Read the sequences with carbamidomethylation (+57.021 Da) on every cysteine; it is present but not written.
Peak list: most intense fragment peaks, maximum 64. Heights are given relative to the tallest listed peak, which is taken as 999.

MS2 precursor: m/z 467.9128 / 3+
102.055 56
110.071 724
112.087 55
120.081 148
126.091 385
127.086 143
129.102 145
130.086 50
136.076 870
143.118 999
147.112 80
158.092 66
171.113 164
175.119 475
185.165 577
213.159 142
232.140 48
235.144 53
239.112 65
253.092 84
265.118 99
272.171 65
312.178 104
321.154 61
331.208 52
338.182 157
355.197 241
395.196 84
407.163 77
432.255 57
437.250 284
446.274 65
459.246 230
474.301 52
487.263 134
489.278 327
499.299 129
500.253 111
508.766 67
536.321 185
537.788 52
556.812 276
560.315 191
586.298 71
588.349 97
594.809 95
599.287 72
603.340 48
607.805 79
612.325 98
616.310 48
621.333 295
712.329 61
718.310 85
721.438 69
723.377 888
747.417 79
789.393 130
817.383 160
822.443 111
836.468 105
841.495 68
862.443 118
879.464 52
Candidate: unidentified
Precursor neutral mass: 1400.717 Da

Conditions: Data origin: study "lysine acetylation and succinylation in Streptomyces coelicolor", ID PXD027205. The sample was prepared from Streptomyces coelicolor. Conditions of this sample: strain: M145; material: mycelium cells; medium: TSB with 50 mM glucose; time: log phase, 2 days. Enzyme used for proteolysis: trypsin. Recorded with HCD fragmentation (instrument: Q Exactive HF-X).